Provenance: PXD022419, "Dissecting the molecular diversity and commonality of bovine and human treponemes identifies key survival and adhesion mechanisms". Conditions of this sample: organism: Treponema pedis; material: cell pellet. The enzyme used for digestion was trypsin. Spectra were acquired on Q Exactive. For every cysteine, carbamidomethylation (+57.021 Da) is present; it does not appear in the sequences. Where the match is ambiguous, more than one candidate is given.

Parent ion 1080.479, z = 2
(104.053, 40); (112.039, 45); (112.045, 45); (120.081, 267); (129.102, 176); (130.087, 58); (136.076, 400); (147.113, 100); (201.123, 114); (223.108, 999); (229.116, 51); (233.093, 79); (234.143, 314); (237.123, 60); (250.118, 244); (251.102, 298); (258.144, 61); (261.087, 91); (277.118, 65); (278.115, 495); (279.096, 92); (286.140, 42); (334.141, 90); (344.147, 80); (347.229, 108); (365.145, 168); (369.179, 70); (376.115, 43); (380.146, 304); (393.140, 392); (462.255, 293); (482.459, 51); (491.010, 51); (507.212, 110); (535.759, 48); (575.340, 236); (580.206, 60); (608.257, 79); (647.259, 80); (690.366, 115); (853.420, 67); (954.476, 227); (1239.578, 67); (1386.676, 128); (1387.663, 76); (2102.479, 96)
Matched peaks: 104.053 [imm M] | 120.081 [imm F] | 129.102 [y1-H2O] | 130.087 [y1-NH3] | 136.076 [imm Y] | 147.113 [y1] | 201.123 [internal VT] | 223.108 [a2] | 229.116 [internal DI] | 233.093 [b2-H2O] | 234.143 [y2] | 250.118 [internal YN-CO] | 251.102 [b2] | 258.144 [internal GVT] | 277.118 [internal FE] | 278.115 [internal YN] | 279.096 [internal YD] | 286.140 [internal EGV] | 334.141 [internal FEG] | 344.147 [internal DID] | 347.229 [y3] | 365.145 [b3] | 380.146 [internal TYD] | 393.140 [internal NYD] | 462.255 [y4] | 507.212 [internal YDID] | 575.340 [y5] | 690.366 [y6] | 954.476 [y8] | 1386.676 [y12]
Interpretation: SYNYDMFEGVTYDIDISK
Posterior probability: 0.99
Runners-up: none in contention
PTMs: none
Elemental formula: C97H138N20O34S
Theoretical neutral mass: 2158.9405 Da
Share of listed intensity explained: 86%
Bonds covered: 10 of 17
Measured neutral mass: 2158.943 Da
Order not fixed by the main ion series: S1-Y2, Y4-M6, F7-V10, T11-Y12